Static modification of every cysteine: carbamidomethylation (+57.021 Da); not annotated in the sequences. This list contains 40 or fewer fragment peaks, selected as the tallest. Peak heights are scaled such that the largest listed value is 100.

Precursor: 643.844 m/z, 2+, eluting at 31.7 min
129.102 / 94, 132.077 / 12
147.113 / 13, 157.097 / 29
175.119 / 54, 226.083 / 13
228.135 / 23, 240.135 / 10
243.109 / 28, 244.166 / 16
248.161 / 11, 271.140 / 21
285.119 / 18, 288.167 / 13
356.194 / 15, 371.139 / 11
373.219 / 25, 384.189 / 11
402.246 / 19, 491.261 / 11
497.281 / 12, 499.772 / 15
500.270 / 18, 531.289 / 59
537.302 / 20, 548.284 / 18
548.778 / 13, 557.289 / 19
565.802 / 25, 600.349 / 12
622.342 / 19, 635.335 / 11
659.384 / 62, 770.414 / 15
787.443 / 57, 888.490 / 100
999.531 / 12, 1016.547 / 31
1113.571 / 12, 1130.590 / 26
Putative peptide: [Carbamyl]-INQTQKENLR
P(correct): 99%
Modified residues: carbamylation on the N-terminus | Formula: C52H91N19O19 | Theoretical neutral mass: 1285.6739 Da | Intensity explained: 73% | Bonds covered: 8 of 9 | Source protein: Large ribosomal subunit protein uL29 (RPL35, P42766) | Precursor neutral mass: 1285.673 Da
Interpreted peaks: 888.49 = y7; 129.10 = a1; 659.38 = y5; 531.29 = y4; 787.44 = y6; 175.12 = y1; 1016.55 = y8; 157.10 = b1; 243.11 = int(NQ); 1130.59 = y9; 565.80 = y9^2; 228.14 = int(NL); 271.14 = b2; 557.29 = y9-NH3^2; 402.25 = y3; 500.27 = y8-NH3^2; 499.77 = y8-H2O^2; 770.41 = y6-NH3; 999.53 = y8-NH3; 1113.57 = y9-NH3; 635.34 = p-NH3^2

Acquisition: Source species: Homo sapiens. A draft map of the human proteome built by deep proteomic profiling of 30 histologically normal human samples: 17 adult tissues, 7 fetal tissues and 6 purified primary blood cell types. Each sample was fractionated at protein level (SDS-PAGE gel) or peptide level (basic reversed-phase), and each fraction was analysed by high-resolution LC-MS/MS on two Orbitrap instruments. Conditions of this sample: clinical group: histologically normal; time: fetal; material: heart; extract: basic reversed-phase peptide fractionation; method: basic reversed-phase fractionation, LTQ Orbitrap Elite; fraction: 02. Fragmentation mode: HCD.